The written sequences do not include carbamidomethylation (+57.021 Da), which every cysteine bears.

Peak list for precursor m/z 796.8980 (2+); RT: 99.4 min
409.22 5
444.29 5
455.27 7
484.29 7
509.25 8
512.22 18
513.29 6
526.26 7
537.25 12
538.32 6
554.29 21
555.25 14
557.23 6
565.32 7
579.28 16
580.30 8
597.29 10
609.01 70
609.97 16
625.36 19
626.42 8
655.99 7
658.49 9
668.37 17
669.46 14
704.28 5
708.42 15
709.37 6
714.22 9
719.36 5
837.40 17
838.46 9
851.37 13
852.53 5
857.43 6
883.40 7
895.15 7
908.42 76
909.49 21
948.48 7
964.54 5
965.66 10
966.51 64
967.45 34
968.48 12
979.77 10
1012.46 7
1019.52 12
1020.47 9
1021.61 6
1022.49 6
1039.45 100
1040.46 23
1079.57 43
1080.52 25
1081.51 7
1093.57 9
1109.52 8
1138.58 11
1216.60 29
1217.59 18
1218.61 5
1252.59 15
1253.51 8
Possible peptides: {"VLQNVMGDGNNYLR": "99%"}
Modifications: none | Chemical formula: C67H109N21O22S | Theoretical neutral mass: 1591.7777 Da | Mass error: +2.4 ppm | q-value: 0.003 | Protein's organism: Bdellovibrio bacteriovorus | Neutral mass: 1591.781 Da | Order not fixed by the main ion series: V1-Q3, G9-N10, N11-R14
Fragment assignments: y4 (565.32), y7 (851.37), y8 (908.42), y9 (1039.45), y10 (1138.58), y11 (1252.59), b4 (455.27), b5 (554.29), b8 (857.43), y6-NH3 (719.36), b5-NH3 (537.25), b6-NH3 (668.37), a5 (526.26), y7 isotope (852.53), y8 isotope (909.49), y9 isotope (1040.46), y11 isotope (1253.51)

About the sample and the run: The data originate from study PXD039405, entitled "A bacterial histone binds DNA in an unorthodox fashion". Experimental condition: organism: Bdellovibrio bacteriovorus; material: cells; extract: sucrose gradient top fraction (soluble cytosolic proteins); method: LTQ Orbitrap Velos, CID, 120 min stepped gradient. The enzyme used for digestion was trypsin. Fragmentation | CID. Expect fragment mass errors of up to 0.5 m/z.